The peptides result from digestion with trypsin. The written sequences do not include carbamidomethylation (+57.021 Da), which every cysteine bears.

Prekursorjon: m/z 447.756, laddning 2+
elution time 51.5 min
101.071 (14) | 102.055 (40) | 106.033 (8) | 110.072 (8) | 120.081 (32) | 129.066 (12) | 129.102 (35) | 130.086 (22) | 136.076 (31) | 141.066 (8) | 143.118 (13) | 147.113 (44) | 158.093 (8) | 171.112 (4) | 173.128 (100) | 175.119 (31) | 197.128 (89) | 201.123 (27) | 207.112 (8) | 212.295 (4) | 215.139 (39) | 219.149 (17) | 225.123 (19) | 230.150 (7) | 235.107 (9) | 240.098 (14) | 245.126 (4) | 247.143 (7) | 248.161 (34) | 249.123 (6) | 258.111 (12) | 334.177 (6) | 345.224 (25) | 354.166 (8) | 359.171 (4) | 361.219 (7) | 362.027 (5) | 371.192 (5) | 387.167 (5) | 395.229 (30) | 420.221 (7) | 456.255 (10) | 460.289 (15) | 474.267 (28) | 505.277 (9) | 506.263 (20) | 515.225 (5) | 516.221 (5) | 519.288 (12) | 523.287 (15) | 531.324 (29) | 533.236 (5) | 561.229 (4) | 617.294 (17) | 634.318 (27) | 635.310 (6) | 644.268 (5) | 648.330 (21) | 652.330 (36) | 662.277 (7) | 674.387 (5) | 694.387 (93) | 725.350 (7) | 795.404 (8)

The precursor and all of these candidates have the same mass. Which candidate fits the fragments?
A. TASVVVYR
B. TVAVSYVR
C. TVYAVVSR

Choose C, TVYAVVSR. Matched b and y ion counts: 1 for A, 3 for B and 6 for C.

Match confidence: 0.99
Assignments:
175.119	y1
361.219	y3
460.289	y4
531.324	y5
694.387	y6
201.123	b2
158.093	y1-NH3
245.126	y2-NH3
173.128	a2
334.177	int. VYA
136.076	immonium Y